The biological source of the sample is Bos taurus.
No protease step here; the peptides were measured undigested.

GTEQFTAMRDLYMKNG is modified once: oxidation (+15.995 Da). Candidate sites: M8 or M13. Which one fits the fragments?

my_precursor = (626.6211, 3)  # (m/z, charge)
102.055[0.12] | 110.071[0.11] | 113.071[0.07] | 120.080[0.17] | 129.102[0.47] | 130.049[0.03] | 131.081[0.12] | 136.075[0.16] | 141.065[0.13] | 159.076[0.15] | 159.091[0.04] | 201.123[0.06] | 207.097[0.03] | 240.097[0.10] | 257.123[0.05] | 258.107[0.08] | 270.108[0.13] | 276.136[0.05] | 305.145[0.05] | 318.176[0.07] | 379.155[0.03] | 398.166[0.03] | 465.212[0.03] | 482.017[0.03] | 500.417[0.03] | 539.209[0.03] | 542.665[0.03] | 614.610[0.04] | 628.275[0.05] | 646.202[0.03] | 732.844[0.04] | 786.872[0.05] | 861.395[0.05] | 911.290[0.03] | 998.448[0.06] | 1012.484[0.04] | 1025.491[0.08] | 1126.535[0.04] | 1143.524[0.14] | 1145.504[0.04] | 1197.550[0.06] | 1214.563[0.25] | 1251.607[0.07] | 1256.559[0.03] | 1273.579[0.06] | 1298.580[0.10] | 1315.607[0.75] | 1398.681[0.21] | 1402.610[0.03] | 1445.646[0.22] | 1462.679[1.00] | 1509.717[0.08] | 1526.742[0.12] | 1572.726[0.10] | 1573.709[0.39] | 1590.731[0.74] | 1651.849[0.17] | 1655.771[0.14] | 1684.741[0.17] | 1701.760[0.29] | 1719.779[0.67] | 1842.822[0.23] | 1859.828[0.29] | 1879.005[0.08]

The site of modification is M13; the peptide is GTEQFTAMRDLYM(ox)KNG. M13 fits y4 at 465.212, y5 at 628.275 and y8 at 1012.484; the alternative, M8, fails to.

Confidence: 99%
Ions assigned: y3 (318.176) | y4 (465.212) | y5 (628.275) | y8 (1012.484) | y9 (1143.524) | y10 (1214.563) | y11 (1315.607) | y12 (1462.679) | y13 (1590.731) | y14 (1719.779) | b2 (159.076) | y11-64 (1251.607) | y11-17 (1298.580) | y12-64 (1398.681) | y12-17 (1445.646) | y13-64 (1526.742) | y13-18 (1572.726) | y13-17 (1573.709) | y13-18(2+) (786.872) | y14-64 (1655.771) | y14-18 (1701.760) | b2-18 (141.065) | b3-18 (270.108) | b4-18 (398.166) | a2 (131.081) | int. EQ-18 (240.097) | int. EQ (258.107) | int. M(ox)K (276.136) | immonium E (102.055) | immonium F (120.080) | immonium Y (136.075)